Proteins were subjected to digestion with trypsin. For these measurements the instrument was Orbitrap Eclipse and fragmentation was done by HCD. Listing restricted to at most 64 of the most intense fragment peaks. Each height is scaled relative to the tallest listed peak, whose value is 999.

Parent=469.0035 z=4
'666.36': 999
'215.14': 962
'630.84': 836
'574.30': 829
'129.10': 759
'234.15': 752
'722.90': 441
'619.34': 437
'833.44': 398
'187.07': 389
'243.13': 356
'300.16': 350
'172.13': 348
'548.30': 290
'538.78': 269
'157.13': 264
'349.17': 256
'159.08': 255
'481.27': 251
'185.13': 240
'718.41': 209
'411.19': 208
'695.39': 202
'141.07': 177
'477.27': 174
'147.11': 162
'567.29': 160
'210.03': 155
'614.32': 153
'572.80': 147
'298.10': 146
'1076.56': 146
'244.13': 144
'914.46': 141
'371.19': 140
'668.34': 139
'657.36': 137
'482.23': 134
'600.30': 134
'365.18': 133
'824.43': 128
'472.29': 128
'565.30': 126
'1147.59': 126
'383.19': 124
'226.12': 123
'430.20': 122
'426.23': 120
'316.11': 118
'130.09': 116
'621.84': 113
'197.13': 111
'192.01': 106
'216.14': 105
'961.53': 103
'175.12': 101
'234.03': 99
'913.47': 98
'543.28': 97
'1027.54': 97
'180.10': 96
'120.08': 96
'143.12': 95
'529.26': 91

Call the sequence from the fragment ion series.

Neutral precursor mass: 1871.985 Da, from m/z 469.0035 at charge 4+.

y series | from C-terminus | start H2O + H+ (19.018):
y1 147.11: +128.09 = K
y2 234.15: +87.04 = S
y3 349.17: +115.02 = D
y4 477.27: +128.10 = K
y5 548.30: +71.03 = A
y6 619.34: +71.04 = A
y7 718.41: +99.07 = V
y8 833.44: +115.03 = D
y9 961.53: +128.09 = K
y10 1076.56: +115.03 = D
y11 1147.59: +71.03 = A
Gap from the last y ion to MH+: 725.40 = residues not identified by this step

b series read N-terminus first; origin at a proton (1.007):
b2 243.13: +242.12 = possibly E + L/I, or K + N
b3 300.16: +57.03 = G

Given the precursor mass, the b ion at 300.16 and the y ion at 1147.59 break bonds that are 426.25 apart: residues not identified by this step

From these steps alone: <242.12>G<426.25>ADKDVAAKDSK.

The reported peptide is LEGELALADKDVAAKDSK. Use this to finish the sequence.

242.12 Da is LE, whose residues add up to 242.127.
426.25 Da is ELAL, whose residues add up to 426.248.
The peptide's calculated mass is 1871.984 Da.

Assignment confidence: confident
Annotation: {"y1": 147.11, "y2": 234.15, "y3": 349.17, "y4": 477.27, "y5": 548.30, "y6": 619.34, "y7": 718.41, "y8": 833.44, "y9": 961.53, "y9 2+": 481.27, "y10": 1076.56, "y10 2+": 538.78, "y11": 1147.59, "y11 2+": 574.30, "y12 2+": 630.84, "y13 2+": 666.36, "y14 2+": 722.90, "b2": 243.13, "b3": 300.16, "y1-H2O": 129.10, "y1-NH3": 130.09, "y2-H2O": 216.14, "y11-H2O 2+": 565.30, "y12-H2O 2+": 621.84, "y13-H2O 2+": 657.36, "b4-H2O": 411.19, "a2": 215.14, "int. LA-CO": 157.13, "int. EG-CO": 159.08, "int. LA": 185.13, "int. EG": 187.07, "int. DK": 244.13, "int. EGE-H2O": 298.10, "int. EGE": 316.11, "int. GELA": 371.19, "int. ADKD": 430.20}